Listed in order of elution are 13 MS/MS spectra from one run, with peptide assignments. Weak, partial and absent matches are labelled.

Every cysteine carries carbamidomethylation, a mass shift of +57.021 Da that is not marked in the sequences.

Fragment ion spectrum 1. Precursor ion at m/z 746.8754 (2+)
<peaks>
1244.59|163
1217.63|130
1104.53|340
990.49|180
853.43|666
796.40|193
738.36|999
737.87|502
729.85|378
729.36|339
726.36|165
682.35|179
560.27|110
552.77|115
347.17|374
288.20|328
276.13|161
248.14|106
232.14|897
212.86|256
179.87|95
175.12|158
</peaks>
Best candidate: QFINHGHVNVN(deam)GR, probability 99%
Theoretical neutral mass: 1491.7331 Da
Cleavages seen: 9 of 12
Observed mass: 1491.736 Da
Assignments:
175.12: y(1)
232.14: y(2)
347.17: y(3)
560.27: y(5)
796.40: y(7)
853.43: y(8)
990.49: y(9)
1104.53: y(10)
552.77: y(10)^2+
1217.63: y(11)
276.13: b(2)
1244.59: b(11)-NH3
248.14: a(2)
737.87: p-H2O^2+
738.36: p-NH3^2+

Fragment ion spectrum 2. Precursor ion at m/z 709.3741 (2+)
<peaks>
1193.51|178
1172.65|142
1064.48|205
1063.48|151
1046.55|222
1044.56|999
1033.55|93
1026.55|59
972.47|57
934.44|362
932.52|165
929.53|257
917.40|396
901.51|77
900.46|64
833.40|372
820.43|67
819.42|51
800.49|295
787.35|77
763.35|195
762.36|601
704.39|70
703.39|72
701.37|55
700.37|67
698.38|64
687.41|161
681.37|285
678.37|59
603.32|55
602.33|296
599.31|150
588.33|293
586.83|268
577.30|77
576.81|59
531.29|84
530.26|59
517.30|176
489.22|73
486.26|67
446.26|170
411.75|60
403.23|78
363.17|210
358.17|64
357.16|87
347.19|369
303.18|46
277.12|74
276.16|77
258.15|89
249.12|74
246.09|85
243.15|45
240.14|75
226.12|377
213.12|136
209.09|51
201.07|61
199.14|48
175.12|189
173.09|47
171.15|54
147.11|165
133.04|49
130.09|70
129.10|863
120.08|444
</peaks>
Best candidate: MNKN(deam)ELVAAVAEK, probability 99%
Theoretical neutral mass: 1416.7283 Da
Cleavages seen: 11 of 12
Observed mass: 1416.734 Da
Assignments:
147.11: y(1)
276.16: y(2)
347.19: y(3)
446.26: y(4)
517.30: y(5)
588.33: y(6)
687.41: y(7)
800.49: y(8)
929.53: y(9)
1044.56: y(10)
1172.65: y(11)
586.83: y(11)^2+
246.09: b(2)
489.22: b(4)
972.47: b(9)
129.10: y(1)-H2O
130.09: y(1)-NH3
258.15: y(2)-H2O
1026.55: y(10)-H2O
357.16: b(3)-NH3
700.37: p-H2O^2+
486.26: KN(deam)EL internal

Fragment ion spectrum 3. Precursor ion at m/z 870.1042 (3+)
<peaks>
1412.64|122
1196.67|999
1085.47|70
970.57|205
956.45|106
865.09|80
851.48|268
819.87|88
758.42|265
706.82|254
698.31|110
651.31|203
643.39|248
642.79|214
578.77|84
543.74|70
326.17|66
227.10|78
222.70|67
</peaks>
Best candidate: VN(deam)AGPNHQHEAQQPEVLDVAALNR, probability 45%; alternatively VNAGPN(deam)HQHEAQQPEVLDVAALNR, probability 35%
Observed mass: 2607.291 Da
Assignments for the first candidate:
643.39: y(6)
758.42: y(7)
970.57: y(9)
1196.67: y(11)
956.45: b(9)
1085.47: b(10)
578.77: b(11)^2+
642.79: b(12)^2+
1412.64: b(13)
706.82: b(13)^2+
819.87: b(15)^2+
698.31: b(13)-NH3^2+
227.10: PE internal
326.17: PEV internal

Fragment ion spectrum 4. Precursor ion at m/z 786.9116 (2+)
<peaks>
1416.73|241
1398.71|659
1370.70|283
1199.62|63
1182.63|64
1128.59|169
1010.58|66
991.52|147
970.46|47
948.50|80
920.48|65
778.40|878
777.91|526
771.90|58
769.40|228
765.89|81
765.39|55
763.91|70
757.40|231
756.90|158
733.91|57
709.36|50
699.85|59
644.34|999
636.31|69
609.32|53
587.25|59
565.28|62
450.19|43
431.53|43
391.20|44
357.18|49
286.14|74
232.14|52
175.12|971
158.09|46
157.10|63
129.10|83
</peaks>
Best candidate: no peptide assigned
Observed mass: 1571.809 Da

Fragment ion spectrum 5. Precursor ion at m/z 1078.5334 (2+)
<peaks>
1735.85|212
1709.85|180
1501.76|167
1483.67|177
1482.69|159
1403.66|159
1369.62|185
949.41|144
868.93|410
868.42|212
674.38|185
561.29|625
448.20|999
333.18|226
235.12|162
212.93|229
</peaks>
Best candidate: ATFTPHVDDGDNVIIIN(deam)ADK, probability 90%
Theoretical neutral mass: 2155.0433 Da
Cleavages seen: 7 of 19
Observed mass: 2155.052 Da
Assignments:
333.18: y(3)
448.20: y(4)
561.29: y(5)
674.38: y(6)
1501.76: y(14)
1735.85: y(16)
868.42: y(16)^2+
1369.62: b(13)
1482.69: b(14)
235.12: PH internal
868.93: y(16)^2+ M+1

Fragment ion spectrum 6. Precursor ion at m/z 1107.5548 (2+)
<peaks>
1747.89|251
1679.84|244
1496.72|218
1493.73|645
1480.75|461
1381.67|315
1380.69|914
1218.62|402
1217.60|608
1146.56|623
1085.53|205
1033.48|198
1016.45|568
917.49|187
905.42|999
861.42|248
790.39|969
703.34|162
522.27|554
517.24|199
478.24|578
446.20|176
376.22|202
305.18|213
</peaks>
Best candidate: TAAGYASVLYAIQN(deam)GEEVATGK, probability 90%
Theoretical neutral mass: 2213.0852 Da
Cleavages seen: 9 of 21
Observed mass: 2213.095 Da
Assignments:
305.18: y(3)
376.22: y(4)
790.39: y(8)
905.42: y(9)
1033.48: y(10)
1146.56: y(11)
1217.60: y(12)
1493.73: y(14)
1679.84: y(16)
1016.45: y(10)-NH3
446.20: b(5)-H2O
517.24: b(6)-H2O
703.34: b(8)-H2O

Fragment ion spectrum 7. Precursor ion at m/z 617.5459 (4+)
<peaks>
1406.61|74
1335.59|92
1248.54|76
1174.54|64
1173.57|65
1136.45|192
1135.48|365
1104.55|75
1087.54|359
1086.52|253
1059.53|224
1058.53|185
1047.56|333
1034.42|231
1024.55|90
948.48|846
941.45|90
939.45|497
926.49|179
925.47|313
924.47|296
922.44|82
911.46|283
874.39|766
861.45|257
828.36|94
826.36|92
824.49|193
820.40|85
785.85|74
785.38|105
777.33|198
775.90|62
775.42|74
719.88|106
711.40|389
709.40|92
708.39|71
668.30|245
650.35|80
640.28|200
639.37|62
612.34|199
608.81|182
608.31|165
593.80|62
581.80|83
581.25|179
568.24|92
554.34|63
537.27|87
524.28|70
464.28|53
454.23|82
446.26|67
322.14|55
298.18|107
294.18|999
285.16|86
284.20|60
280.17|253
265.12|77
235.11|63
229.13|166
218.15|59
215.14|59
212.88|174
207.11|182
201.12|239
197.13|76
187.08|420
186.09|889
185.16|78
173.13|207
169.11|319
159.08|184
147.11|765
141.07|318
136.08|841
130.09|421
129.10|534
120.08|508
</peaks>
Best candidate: ADAPVTIVEYASLTCPHCADFK selected as M+2, probability 99%
Theoretical neutral mass: 2464.1403 Da
Cleavages seen: 12 of 21
Observed mass: 2466.154 Da (M+2 peak)
Assignments:
147.11: y(1)
294.18: y(2)
640.28: y(5)
777.33: y(6)
874.39: y(7)
1034.42: y(8)
1135.48: y(9)
568.24: y(9)^2+
1248.54: y(10)
1335.59: y(11)
668.30: y(11)^2+
1406.61: y(12)
1104.55: y(19)^2+
454.23: b(5)
1059.53: b(10)
129.10: y(1)-H2O
130.09: y(1)-NH3
537.27: b(6)-H2O
650.35: b(7)-H2O
159.08: a(2)
280.17: PVT-H2O internal
298.18: PVT internal
322.14: YAS internal
639.37: PVTIVE internal
120.08: imm. F
136.08: imm. Y

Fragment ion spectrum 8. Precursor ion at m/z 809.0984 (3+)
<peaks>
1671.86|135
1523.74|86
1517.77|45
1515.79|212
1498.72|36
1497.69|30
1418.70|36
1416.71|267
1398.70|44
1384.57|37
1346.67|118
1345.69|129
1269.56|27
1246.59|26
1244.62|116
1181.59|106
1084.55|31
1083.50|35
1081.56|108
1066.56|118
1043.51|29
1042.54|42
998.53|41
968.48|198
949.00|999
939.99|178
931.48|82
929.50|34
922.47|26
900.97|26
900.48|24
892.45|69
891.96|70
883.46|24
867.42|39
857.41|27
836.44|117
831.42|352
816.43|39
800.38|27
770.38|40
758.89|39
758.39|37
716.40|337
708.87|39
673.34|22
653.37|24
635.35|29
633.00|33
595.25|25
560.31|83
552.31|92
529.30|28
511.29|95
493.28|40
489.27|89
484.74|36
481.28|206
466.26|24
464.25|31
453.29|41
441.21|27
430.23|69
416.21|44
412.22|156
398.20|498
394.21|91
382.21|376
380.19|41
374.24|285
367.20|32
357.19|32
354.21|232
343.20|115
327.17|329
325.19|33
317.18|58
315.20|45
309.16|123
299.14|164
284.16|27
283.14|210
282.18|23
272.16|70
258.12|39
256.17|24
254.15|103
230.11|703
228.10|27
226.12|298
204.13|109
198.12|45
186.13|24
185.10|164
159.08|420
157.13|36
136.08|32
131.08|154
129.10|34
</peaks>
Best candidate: SAALSVPQGVVATYIHN(deam)GVADGLGK, probability 99%
Theoretical neutral mass: 2424.2649 Da
Cleavages seen: 19 of 24
Observed mass: 2424.273 Da
Assignments:
204.13: y(2)
374.24: y(4)
489.27: y(5)
560.31: y(6)
716.40: y(8)
831.42: y(9)
416.21: y(9)^2+
968.48: y(10)
484.74: y(10)^2+
1081.56: y(11)
1244.62: y(12)
1345.69: y(13)
673.34: y(13)^2+
1416.71: y(14)
708.87: y(14)^2+
1515.79: y(15)
758.39: y(15)^2+
1671.86: y(17)
836.44: y(17)^2+
900.48: y(18)^2+
949.00: y(19)^2+
998.53: y(20)^2+
159.08: b(2)
230.11: b(3)
343.20: b(4)
430.23: b(5)
529.30: b(6)
129.10: y(1)-H2O
186.13: y(2)-H2O
1398.70: y(14)-H2O
891.96: y(18)-NH3^2+
939.99: y(19)-H2O^2+
325.19: b(4)-H2O
412.22: b(5)-H2O
511.29: b(6)-H2O
131.08: a(2)
315.20: a(4)
198.12: PQ-CO internal
226.12: PQ internal
254.15: ALS-H2O internal
256.17: AAL internal
272.16: ALS internal
283.14: PQG internal
284.16: SVP internal
382.21: VPQG internal
481.28: PQGVV internal
552.31: PQGVVA internal
136.08: imm. Y
758.89: y(15)^2+ M+1

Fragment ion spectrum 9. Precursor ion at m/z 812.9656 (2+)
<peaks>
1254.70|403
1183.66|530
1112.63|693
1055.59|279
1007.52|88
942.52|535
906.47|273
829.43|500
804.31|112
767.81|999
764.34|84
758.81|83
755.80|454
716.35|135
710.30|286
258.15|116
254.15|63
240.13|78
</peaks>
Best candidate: LGSLAAGLIIQQMGPR, probability 99%
Theoretical neutral mass: 1623.9130 Da
Cleavages seen: 8 of 15
Observed mass: 1623.917 Da
Assignments:
716.35: y(6)
829.43: y(7)
942.52: y(8)
1055.59: y(9)
1112.63: y(10)
1183.66: y(11)
1254.70: y(12)
258.15: b(3)
240.13: b(3)-H2O

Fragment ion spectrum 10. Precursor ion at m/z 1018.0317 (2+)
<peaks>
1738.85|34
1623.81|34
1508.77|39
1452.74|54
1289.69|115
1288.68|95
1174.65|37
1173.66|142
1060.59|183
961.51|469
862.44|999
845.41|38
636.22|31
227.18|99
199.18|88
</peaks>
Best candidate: LLAGGN(deam)GYDLVVPSGEFLGR, probability 90%
Theoretical neutral mass: 2034.0422 Da
Cleavages seen: 8 of 19
Observed mass: 2034.049 Da
Assignments:
862.44: y(8)
961.51: y(9)
1060.59: y(10)
1173.66: y(11)
1288.68: y(12)
1508.77: y(14)
1623.81: y(15)
227.18: b(2)
845.41: y(8)-NH3
199.18: a(2)
1289.69: y(12) M+1

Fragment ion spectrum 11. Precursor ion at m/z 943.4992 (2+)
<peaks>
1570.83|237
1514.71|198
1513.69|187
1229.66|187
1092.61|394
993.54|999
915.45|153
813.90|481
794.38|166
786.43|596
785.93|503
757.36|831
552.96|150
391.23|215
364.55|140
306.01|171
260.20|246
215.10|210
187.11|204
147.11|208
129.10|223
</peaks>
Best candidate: DVTPLMHVPQPFEILK, carrying a sodium ion in place of a proton (+21.982 Da) at an undetermined site, probability 90%
Observed mass: 1884.984 Da
Assignments:
147.11: y(1)
260.20: y(2)
993.54: y(8)
1092.61: y(9)
1229.66: y(10)
1570.83: y(13)
785.93: y(13)^2+
215.10: b(2)
794.38: b(7)
1513.69: b(13)
757.36: b(13)^2+
813.90: b(14)^2+
129.10: y(1)-H2O
187.11: a(2)
786.43: y(13)^2+ M+1

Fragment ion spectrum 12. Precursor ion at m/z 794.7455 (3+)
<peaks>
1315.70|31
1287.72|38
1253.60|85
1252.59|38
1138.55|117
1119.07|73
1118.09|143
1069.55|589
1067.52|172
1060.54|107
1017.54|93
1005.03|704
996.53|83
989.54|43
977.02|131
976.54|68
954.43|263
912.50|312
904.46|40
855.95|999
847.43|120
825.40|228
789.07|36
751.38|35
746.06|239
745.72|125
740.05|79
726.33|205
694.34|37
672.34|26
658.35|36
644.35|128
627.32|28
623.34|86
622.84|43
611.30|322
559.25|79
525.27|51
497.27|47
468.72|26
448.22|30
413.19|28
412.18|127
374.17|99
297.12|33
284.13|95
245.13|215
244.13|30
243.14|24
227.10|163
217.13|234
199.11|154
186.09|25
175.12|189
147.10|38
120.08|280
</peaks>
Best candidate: unassigned
Observed mass: 2381.215 Da

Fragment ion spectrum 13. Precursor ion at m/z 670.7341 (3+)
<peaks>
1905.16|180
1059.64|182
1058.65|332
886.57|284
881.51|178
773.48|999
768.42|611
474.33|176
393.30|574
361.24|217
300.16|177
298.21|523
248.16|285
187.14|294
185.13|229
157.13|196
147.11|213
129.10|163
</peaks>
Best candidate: IALLNENLAATIDLALITK, probability 99%
Theoretical neutral mass: 2009.1772 Da
Cleavages seen: 11 of 18
Observed mass: 2009.180 Da
Specificity: one end was not made by the enzyme
Assignments:
147.11: y(1)
248.16: y(2)
361.24: y(3)
474.33: y(4)
773.48: y(7)
886.57: y(8)
1058.65: y(10)
185.13: b(2)
298.21: b(3)
768.42: b(7)
881.51: b(8)
129.10: y(1)-H2O
157.13: a(2)
300.16: DLA internal

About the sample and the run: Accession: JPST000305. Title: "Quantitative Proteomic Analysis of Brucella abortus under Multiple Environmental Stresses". Sample from Brucella abortus. Sample details: strain: 104-M; material: cells. The enzyme used for digestion was trypsin. MS/MS acquired on Q Exactive.